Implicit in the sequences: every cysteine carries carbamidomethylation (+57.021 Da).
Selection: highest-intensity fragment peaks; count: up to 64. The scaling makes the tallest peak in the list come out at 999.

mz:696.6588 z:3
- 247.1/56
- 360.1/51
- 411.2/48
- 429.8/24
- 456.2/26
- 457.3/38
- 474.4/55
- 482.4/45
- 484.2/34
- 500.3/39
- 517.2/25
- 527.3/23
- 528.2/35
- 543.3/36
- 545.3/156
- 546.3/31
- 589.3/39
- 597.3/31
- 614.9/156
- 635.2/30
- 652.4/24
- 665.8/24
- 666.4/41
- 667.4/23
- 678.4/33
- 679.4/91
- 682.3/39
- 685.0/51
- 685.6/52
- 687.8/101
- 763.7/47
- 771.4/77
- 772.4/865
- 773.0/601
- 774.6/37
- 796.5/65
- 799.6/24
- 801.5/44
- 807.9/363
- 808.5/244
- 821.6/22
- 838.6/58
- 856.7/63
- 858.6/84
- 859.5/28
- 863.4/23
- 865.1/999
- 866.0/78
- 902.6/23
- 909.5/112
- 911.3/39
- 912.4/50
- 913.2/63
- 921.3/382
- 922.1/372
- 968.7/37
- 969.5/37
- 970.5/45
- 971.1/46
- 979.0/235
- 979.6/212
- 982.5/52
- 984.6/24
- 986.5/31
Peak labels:
- y4, 589.3
- y6 +PD, 801.5
- y7 +G, 858.6
- y11++, 666.4
- y13++ +PD, 772.4
- y14++ +A, 807.9
- y15++ +N, 865.1
- y16++ +I, 921.3
- y16+++, 614.9
- y17++ +D, 979.0
- b2 +MD, 247.1
- b3 +I, 360.1
- b4 +N, 474.4
- b5 +A, 545.3
- b5-H2O, 527.3
- b5 13C, 546.3
- y7 13C, 859.5
Peptide: MDINAPDMDVQGPDWHLK[Label:13C(6)] 0.99
Mass error: -0.1 ppm
Explained intensity: 52%
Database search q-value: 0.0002
Neutral mass: 2086.955 Da
Order taken from the database: P6-D7, M8-Q11, P13-D14, W15-K18

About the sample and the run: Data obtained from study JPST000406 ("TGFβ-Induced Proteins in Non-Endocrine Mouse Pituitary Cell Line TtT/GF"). The biological source of the sample is Mus musculus. The protease here was trypsin. The experiment used LTQ Orbitrap as its mass spectrometer. Fragment masses are of low resolution, good to about 0.5 m/z.